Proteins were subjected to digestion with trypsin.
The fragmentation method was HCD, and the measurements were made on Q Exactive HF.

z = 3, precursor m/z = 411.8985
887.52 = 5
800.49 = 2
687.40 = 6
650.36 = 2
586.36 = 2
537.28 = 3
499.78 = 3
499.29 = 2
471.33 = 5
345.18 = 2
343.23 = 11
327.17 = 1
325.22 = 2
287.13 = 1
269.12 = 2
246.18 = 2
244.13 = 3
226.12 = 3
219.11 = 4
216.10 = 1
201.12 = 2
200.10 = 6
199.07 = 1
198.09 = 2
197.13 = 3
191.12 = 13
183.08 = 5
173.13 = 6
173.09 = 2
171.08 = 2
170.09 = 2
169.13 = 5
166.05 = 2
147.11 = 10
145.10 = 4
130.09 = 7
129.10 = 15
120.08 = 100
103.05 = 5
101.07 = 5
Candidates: {"FAQSLTDKPVK": "almost certain"}
Modified residues: none; Molecular formula: C56H92N14O17; Calculated mass: 1232.6765 Da; Explained intensity: 88%; Bond coverage: 9 of 10; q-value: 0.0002
Fragment annotation: [(101.07, "Imm-Q"), (120.08, "Imm-F"), (129.10, "y1-H2O"), (130.09, "y1-NH3"), (147.11, "y1"), (169.13, "internal-PV-CO"), (173.13, "internal-SL-CO"), (191.12, "a2"), (197.13, "internal-PV"), (198.09, "internal-QS-H2O"), (200.10, "internal-AQ"), (201.12, "internal-SL"), (216.10, "internal-QS"), (219.11, "b2"), (244.13, "internal-DK"), (246.18, "y2"), (269.12, "internal-AQS-H2O"), (287.13, "internal-AQS"), (325.22, "y3-H2O"), (327.17, "internal-TDK-H2O"), (343.23, "y3"), (345.18, "internal-TDK"), (471.33, "y4"), (499.29, "y9-H2O++"), (499.78, "y9-NH3++"), (586.36, "y5"), (687.40, "y6"), (800.49, "y7"), (887.52, "y8")]